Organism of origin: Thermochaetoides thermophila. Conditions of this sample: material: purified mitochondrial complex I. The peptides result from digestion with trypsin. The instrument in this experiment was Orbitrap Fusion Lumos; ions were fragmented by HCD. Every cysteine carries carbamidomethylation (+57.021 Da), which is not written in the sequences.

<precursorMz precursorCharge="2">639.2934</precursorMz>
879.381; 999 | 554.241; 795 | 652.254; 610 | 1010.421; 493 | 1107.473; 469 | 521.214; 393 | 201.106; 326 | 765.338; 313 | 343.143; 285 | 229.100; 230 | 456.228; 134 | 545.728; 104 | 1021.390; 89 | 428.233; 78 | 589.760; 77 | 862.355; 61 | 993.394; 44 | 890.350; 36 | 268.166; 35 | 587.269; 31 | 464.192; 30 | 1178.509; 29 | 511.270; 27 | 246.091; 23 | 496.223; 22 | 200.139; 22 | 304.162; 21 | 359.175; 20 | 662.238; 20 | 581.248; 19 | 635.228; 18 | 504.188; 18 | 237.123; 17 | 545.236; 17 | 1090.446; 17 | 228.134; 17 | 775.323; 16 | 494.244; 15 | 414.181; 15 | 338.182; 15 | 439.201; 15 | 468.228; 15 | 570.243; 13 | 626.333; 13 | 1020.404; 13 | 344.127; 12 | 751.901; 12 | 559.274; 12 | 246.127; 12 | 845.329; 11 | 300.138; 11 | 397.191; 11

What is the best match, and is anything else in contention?
VAPMNLMGCER [firm, 99%]

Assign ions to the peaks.
304.16 -> y2, 464.19 -> y3, 521.21 -> y4, 652.25 -> y5, 765.34 -> y6, 879.38 -> y7, 1010.42 -> y8, 1107.47 -> y9, 554.24 -> y9 2+, 1178.51 -> y10, 589.76 -> y10 2+, 268.17 -> b3, 626.33 -> b6, 504.19 -> y4-NH3, 635.23 -> y5-NH3, 862.36 -> y7-NH3, 993.39 -> y8-NH3, 1090.45 -> y9-NH3, 545.24 -> y9-H2O 2+, 545.73 -> y9-NH3 2+, 581.25 -> y10-NH3 2+, 496.22 -> b5-NH3, 200.14 -> int NL-CO, 201.11 -> int PM-CO, 228.13 -> int NL, 229.10 -> int PM, 246.09 -> int MN, 300.14 -> int APM, 343.14 -> int PMN, 359.18 -> int MNL, 414.18 -> int APMN, 456.23 -> int PMNL, 587.27 -> int PMNLM

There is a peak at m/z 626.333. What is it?
The ion b6 gives the peak at m/z 626.333; it corresponds to the first 6 residues (VAPMNL), charge 1+.

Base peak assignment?
m/z 879.381 represents y7, namely the last 7 residues (NLMGCER), charge 1+.

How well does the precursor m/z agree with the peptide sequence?
The m/z calculates to 639.2936, so the error is -0.3 ppm.

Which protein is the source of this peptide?
Exocyst complex component Sec8 (CTHT_0061930, G0SE01, Chaetomium thermophilum), residues 993 to 1003.